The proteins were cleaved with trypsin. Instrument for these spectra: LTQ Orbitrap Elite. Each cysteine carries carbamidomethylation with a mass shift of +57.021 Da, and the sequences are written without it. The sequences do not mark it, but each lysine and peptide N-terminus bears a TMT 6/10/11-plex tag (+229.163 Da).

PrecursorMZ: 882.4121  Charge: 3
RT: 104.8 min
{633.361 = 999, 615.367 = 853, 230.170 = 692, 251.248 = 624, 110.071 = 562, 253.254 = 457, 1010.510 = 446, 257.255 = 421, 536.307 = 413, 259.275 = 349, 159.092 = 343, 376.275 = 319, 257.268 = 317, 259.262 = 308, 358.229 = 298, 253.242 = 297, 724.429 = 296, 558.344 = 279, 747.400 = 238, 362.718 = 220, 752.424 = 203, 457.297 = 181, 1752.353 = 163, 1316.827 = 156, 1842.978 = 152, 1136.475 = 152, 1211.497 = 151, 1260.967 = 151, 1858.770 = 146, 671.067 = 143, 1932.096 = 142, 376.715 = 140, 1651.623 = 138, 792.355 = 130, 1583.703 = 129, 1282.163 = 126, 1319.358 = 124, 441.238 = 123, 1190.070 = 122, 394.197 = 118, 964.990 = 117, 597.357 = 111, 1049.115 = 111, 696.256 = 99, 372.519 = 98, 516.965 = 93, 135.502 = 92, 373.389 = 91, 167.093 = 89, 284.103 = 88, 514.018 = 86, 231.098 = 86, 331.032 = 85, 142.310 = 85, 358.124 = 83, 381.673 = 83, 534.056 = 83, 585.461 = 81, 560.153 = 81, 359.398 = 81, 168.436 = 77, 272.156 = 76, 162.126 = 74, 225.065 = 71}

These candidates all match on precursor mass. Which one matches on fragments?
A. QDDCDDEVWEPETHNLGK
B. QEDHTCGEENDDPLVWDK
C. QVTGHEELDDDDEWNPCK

C, peptide QVTGHEELDDDDEWNPCK. b and y ions with a match: 2 for A, 2 for B and 14 for C.

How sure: firm
Fragment matches: {"Imm-H": 110.071, "Imm-W": 159.092, "whole tag": 230.170, "b1": 358.229, "y1": 376.275, "b5(2+)": 376.715, "b6(2+)": 441.238, "b2": 457.297, "y2": 536.307, "b3": 558.344, "b4-H2O": 597.357, "b4": 615.367, "y3": 633.361, "a5": 724.429, "y4": 747.400, "b5": 752.424, "b12(2+)": 792.355, "b7": 1010.510, "b12": 1583.703}